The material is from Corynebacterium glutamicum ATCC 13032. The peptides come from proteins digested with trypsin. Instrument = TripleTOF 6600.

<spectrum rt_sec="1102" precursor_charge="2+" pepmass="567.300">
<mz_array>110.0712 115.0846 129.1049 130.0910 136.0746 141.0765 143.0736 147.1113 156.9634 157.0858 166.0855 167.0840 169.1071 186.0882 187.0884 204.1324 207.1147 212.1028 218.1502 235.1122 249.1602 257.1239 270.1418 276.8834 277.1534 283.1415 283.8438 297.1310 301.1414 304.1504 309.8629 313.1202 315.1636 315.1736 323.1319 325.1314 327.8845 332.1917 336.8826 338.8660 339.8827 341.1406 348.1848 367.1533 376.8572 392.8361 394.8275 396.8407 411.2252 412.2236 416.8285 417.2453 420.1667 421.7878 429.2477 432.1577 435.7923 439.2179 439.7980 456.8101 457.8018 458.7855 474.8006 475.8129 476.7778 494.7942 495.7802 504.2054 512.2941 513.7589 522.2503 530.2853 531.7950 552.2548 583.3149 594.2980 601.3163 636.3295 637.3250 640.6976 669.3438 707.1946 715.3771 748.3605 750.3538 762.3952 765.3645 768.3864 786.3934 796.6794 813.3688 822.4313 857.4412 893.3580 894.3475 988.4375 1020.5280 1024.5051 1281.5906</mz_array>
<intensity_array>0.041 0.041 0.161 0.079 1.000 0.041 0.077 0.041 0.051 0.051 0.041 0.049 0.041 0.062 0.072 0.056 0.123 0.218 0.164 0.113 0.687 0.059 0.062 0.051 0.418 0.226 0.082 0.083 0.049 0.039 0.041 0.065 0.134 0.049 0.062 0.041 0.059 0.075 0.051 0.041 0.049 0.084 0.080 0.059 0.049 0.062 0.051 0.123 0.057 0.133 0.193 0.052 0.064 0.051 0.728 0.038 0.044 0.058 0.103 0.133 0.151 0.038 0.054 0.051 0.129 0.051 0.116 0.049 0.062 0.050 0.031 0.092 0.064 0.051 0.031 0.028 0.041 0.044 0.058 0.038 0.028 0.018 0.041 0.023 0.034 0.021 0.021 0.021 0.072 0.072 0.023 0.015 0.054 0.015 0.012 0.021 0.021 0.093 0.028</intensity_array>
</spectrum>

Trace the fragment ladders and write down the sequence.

Given a precursor m/z of 567.300 and a charge of 2+, the neutral mass equals 1132.585 Da.

The y series is read from the C-terminus and starts from water plus a proton (19.018):
y1 147.1113: +128.0935 = K
y2 218.1502: +71.0389 = A
y3 332.1917: +114.0415 = N
y4 429.2477: +97.0560 = P
y5 530.2853: +101.0376 = T
y7 715.3771: +185.0918 = a gap consistent with A + N, or G + Q
y9 857.4412: +142.0641 = a mass that would fit A + A
Intact peptide (MH+) less the final y ion: 276.15 = a gap consistent with L/I + Y

From these steps alone: {276.15}{142.0641}{185.0918}TPNAK.

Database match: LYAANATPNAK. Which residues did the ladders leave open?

276.15 = LY (calculated 276.147)
142.0641 = AA (calculated 142.074)
185.0918 = NA (calculated 185.080)
The peptide's calculated mass is 1132.588 Da.

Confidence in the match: 99%
Marked peaks: 136.0746 -> imm. Y, 147.1113 -> y1, 186.0882 -> int(AN), 212.1028 -> int(PN), 218.1502 -> y2, 249.1602 -> a2, 257.1239 -> int(AAN), 270.1418 -> int(ATP), 277.1534 -> b2, 283.1415 -> int(PNA), 315.1636 -> y3-17, 332.1917 -> y3, 412.2236 -> y4-17, 429.2477 -> y4, 530.2853 -> y5, 583.3149 -> y6-18, 715.3771 -> y7, 768.3864 -> y8-18, 857.4412 -> y9, 1020.5280 -> y10